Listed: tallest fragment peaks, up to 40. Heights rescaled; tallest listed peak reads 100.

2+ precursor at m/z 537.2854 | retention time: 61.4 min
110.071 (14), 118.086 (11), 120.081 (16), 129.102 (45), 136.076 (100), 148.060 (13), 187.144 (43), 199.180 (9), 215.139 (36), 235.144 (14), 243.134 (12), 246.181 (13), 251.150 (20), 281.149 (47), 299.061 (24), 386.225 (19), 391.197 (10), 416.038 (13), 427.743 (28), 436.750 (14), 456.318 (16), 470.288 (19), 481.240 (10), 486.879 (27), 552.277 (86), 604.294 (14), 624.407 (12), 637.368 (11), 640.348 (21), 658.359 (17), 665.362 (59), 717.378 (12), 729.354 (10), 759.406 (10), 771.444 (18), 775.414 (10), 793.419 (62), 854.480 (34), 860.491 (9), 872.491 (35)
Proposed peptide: HLTEAIQYV (prob. 99%)
Modifications: none
Formula: C49H76N12O15
Precursor mass error: +0.9 ppm
Matched intensity: 52%
Bonds covered: 6 of 8
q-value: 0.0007
Protein match: Nuclear receptor ROR-gamma (RORC, P51449)
Precursor neutral mass: 1072.556 Da
Stretches of unproven order: H1-L2, T3-E4
Annotated peaks: H immonium 110.07, y1 118.09, Y immonium 136.08, int(LT-CO) 187.14, int(LT) 215.14, b2 251.15, y2 281.15, y3-H2O 391.20, b4 481.24, b5 552.28, a6 637.37, b6 665.36, b7-H2O 775.41, b7 793.42

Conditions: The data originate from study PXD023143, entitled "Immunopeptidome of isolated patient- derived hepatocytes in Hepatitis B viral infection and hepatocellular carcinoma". The sample material stems from Homo sapiens. Sample details: extract: HLA-I bound peptides (immunoprecipitation). These are peptides measured without any protease digest. Spectra were recorded on Orbitrap Fusion Lumos using HCD fragmentation.